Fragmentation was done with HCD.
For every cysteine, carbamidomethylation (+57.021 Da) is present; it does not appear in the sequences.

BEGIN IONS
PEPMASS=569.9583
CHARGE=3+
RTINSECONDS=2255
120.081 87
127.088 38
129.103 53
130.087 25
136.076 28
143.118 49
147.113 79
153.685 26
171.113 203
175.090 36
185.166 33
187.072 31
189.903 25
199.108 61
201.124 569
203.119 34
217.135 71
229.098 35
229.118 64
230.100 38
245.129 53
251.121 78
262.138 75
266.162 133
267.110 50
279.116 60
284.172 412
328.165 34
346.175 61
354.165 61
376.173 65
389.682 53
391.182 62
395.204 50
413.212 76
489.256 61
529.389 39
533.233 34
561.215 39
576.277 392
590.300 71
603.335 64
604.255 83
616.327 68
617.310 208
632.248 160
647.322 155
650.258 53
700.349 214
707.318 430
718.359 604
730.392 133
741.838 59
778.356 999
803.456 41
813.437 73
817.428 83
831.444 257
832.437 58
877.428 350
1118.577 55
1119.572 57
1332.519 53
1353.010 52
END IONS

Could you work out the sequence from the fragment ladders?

The neutral mass calculated from the precursor m/z 569.9583 and charge 3+ is 1706.853 Da.

y series | from C-terminus | start H2O + H+ (19.018):
y1 147.113: +128.095 = K
y2 284.172: +137.059 = H
y3 413.212: +129.040 = E
y4 576.277: +163.065 = Y
y5 707.318: +131.041 = M
y6 778.356: +71.038 = A
y7 877.428: +99.072 = V
Difference between MH+ and the last y ion: 830.43 = a stretch of undetermined residues

b series, read from the N-terminus, beginning at a proton (1.007):
b2 199.108: +198.101 = a gap (could be P + T, in either order)
b3 346.175: +147.067 = F
b5 590.300: +244.125 = a gap (could be F + P, or L/I + M, in either order)
b6 647.322: +57.022 = G
b7 718.359: +71.037 = A
b8 831.444: +113.085 = L/I

Reading, N- to C-terminus: (198.101 Da)F(244.125 Da)GALVAMYEHK (unresolved stretches are given as masses). Leu and Ile weigh the same, so both are written L.

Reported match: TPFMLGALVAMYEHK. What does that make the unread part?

TP weighs 198.100, for the gap of 198.101.
ML weighs 244.125, for the gap of 244.125.
The whole peptide comes to 1706.852 Da, against 1706.853 measured.

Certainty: 0.99
Fragment annotation: 120.081 = immonium F; 129.103 = y1-H2O; 130.087 = y1-NH3; 136.076 = immonium Y; 147.113 = y1; 171.113 = a2; 199.108 = b2; 217.135 = internal-PF-CO; 245.129 = internal-PF; 251.121 = internal-FM-CO; 266.162 = y2-H2O; 267.110 = internal-EH; 279.116 = internal-FM; 284.172 = y2; 328.165 = b3-H2O; 346.175 = b3; 354.165 = y5 2+; 389.682 = y6 2+; 395.204 = y3-H2O; 413.212 = y3; 489.256 = internal-PFML; 561.215 = internal-MYEH; 576.277 = y4; 590.300 = b5; 616.327 = y11 2+; 617.310 = internal-PFMLGA; 647.322 = b6; 700.349 = b7-H2O; 707.318 = y5; 718.359 = b7; 778.356 = y6; 813.437 = b8-H2O; 831.444 = b8; 877.428 = y7